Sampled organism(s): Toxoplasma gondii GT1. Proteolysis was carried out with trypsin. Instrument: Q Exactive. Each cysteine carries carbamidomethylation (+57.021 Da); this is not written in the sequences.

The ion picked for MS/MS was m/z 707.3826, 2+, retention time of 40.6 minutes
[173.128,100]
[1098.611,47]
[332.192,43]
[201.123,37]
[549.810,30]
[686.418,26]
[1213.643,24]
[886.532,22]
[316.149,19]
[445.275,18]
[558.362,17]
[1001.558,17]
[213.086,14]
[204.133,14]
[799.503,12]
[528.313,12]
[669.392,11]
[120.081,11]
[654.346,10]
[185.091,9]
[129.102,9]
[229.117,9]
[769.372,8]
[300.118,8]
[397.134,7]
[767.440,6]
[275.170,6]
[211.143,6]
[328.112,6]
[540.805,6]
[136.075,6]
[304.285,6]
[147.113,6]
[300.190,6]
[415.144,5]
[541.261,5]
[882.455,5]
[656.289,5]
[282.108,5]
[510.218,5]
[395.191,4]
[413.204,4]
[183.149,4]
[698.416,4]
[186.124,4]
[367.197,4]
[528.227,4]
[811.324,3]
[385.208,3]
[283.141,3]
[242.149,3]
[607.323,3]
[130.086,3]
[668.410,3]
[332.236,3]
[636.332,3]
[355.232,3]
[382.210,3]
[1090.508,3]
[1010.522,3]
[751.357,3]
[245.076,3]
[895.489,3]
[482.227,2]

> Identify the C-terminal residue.
K (lysine).

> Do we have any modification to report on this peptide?
None.

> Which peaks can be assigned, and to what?
  147.113 y_1
  204.133 y_2
  275.170 y_3
  332.192 y_4
  445.275 y_5
  558.362 y_6
  686.418 y_7
  799.503 y_8
  886.532 y_9
  1001.558 y_10
  1098.611 y_11
  549.810 y_11++
  1213.643 y_12
  607.323 y_12++
  201.123 b_2
  316.149 b_3
  413.204 b_4
  528.227 b_5
  129.102 y_1-H2O
  130.086 y_1-NH3
  186.124 y_2-H2O
  669.392 y_7-NH3
  540.805 y_11-H2O++
  395.191 b_4-H2O
  510.218 b_5-H2O
  173.128 a_2
  385.208 a_4
  185.091 int. DP-CO
  213.086 int. DP
  229.117 int. ID
  242.149 int. IQ
  282.108 int. PDS-H2O
  300.118 int. PDS
  328.112 int. DPD
  355.232 int. IQL
  415.144 int. DPDS
  541.261 int. PDSIQ
  654.346 int. PDSIQL

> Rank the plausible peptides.
* SIDPDSIQLIGAGK, probability 99%

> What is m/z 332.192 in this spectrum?
m/z 332.192 is assigned as y_4, that is, the last 4 residues (GAGK), charge 1+.

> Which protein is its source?
Nucleoside-triphosphatase 1 (NTP3, Q27893), residues 94 to 107.

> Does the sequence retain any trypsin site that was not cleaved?
It has none.